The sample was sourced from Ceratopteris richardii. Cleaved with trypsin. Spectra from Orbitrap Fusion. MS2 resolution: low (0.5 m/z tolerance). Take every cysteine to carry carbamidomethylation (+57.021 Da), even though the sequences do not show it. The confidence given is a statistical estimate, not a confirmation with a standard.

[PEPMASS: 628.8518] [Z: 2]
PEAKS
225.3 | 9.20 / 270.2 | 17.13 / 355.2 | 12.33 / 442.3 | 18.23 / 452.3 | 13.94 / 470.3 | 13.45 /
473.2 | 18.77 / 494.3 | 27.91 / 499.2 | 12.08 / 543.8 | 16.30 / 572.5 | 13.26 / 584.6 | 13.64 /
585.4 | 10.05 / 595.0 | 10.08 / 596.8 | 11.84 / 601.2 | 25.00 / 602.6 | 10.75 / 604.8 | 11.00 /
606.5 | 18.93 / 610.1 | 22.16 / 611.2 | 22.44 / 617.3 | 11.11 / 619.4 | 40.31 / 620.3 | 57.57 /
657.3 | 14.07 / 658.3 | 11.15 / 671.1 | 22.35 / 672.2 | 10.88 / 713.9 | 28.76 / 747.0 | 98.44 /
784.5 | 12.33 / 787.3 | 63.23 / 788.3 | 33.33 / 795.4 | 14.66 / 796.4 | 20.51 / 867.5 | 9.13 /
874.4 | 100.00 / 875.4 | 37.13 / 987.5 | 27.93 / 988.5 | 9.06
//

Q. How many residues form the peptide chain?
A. Peptide length = 12 residues.

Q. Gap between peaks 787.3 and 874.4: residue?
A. Observed 87.1, residue mass 87.0, matched to serine (S).

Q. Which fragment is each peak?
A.
y4: 473.2
y5 +Q: 601.2
y7 +GE: 787.3
y8 +S: 874.4
y9 +L: 987.5
y9++: 494.3
y10++ +V: 543.8
y11++ +G: 572.5
b3 +IGV: 270.2
b5 +LS: 470.3
b8 +GEQ: 784.5
b5-H2O: 452.3
a4: 355.2
a5: 442.3
a6: 499.2
precursor-H2O++: 619.4
y7 isotope: 788.3
y8 isotope: 875.4
y9 isotope: 988.5

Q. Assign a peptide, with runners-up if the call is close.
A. IGVLSGEQGQIR 0.99

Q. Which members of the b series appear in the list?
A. b3, b5 and b8.